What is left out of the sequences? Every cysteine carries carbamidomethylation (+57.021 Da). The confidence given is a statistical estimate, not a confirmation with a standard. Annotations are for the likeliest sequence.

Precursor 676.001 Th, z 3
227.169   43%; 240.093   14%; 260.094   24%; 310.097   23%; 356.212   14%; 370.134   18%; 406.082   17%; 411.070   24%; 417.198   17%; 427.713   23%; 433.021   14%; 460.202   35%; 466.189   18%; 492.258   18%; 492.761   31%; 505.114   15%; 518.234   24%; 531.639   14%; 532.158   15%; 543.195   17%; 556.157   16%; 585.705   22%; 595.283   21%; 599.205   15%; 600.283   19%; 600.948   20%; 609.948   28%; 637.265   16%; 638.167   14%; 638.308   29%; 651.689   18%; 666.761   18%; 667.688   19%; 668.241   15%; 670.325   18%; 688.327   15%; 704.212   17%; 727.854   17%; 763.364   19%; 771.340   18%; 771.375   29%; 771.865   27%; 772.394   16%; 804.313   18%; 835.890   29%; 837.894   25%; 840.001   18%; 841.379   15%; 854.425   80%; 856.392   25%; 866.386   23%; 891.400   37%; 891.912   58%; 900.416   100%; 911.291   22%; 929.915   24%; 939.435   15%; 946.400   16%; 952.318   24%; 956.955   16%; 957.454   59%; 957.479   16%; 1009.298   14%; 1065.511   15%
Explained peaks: b2+ 227.169, b3+ 356.212, y8++ 427.713, y17+++ 638.308, parent-NH3+++ 670.325, y13++ 727.854, y14++ 771.375, y15++ 835.890, y8+ 854.425, y16-H2O++ 891.400, y16-NH3++ 891.912, y16++ 900.416, y17++ 956.955
What it could be:
- ILEESSQEQKPEHASSVK | good
Intensity explained: 33%; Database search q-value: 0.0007; Neutral mass: 2024.981 Da; Order not fixed by the main ion series: S6-K10, P11-K18

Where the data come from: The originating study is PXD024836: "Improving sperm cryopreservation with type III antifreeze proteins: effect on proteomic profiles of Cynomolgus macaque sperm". The sample: organism: Macaca fascicularis; material: sperm. The sample was digested using trypsin. Instrument | timsTOF Pro.